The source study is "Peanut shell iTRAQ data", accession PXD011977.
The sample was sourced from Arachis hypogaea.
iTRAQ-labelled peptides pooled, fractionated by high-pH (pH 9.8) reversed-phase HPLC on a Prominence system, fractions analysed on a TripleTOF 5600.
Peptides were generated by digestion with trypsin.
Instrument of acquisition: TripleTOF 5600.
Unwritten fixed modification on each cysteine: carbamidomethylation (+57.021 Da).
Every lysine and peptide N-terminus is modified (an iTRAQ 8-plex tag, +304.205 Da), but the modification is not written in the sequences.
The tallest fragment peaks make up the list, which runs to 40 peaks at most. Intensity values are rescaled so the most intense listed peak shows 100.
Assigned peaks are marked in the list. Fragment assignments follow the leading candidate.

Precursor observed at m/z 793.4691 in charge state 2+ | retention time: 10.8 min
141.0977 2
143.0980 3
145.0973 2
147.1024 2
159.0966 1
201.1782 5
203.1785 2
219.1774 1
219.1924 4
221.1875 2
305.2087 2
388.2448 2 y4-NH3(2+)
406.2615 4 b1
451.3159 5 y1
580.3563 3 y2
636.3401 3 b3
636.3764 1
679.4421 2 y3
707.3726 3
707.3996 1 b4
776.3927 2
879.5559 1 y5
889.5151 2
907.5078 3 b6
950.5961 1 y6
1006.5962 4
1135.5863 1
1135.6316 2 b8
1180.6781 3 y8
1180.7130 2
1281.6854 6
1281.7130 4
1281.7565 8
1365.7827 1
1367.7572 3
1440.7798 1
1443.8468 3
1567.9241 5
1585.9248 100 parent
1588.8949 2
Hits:
* TTEASLVEK, probability 90%
Mods: only the fixed ones
Molecular formula: C55[13C]14H120N16[15N]2O23
Intensity explained: 63%
Bonds covered: 6 of 8
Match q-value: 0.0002
Observed mass: 1584.924 Da